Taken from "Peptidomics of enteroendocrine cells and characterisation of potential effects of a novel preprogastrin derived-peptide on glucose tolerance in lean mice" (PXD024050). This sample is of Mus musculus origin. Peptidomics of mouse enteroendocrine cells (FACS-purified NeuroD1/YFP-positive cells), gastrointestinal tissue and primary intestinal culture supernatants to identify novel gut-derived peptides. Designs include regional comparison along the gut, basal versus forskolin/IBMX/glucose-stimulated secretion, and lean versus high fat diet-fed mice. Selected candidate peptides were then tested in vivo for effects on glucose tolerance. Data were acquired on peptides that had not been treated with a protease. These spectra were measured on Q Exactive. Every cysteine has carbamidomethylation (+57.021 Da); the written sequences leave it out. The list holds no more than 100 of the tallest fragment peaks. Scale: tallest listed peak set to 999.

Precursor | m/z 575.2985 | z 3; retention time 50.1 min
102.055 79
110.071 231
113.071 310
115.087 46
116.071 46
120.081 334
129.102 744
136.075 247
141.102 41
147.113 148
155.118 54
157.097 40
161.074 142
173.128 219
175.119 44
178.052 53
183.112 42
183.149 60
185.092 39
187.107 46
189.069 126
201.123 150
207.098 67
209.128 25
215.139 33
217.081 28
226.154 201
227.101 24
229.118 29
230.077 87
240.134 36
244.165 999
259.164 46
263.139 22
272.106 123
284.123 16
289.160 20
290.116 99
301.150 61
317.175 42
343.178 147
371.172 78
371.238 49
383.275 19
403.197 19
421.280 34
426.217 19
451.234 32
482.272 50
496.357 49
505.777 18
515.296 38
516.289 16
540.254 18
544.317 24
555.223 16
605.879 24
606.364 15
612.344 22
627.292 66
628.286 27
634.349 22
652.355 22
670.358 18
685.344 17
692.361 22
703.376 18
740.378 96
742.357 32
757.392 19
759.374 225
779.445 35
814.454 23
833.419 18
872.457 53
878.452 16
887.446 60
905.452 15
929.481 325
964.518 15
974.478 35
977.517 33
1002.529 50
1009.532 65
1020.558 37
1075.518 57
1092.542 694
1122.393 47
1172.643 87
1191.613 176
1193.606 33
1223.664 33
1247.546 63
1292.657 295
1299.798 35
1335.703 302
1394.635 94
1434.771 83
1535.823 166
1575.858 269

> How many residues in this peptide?
15 amino acid residues.

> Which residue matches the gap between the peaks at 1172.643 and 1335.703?
The gap comes to 163.060. The residue that fits is tyrosine (Y), residue mass 163.063.

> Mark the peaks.
y1+ (147.11); y2+ (244.17); y8+ (1002.53); y10+ (1172.64); y11+ (1335.70); y12+ (1434.77); y13+ (1535.82); b2+ (189.07); b3+ (290.12); y1-H2O+ (129.10); y2-H2O+ (226.15); b3-H2O+ (272.11); b4-H2O+ (371.17); a2+ (161.07); internal PRQVYD (759.37); imm. Y (136.08)

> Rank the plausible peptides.
GMTVYGLPRQVYDPK (firm)

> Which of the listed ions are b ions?
b2 and b3.

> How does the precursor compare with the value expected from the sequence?
Calculation gives m/z 575.2994, hence an error of -1.5 ppm.

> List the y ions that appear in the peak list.
y1, y2, y8, y10, y11, y12 and y13.

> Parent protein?
Calponin-1 (Cnn1, Q08091), residues 257 to 271.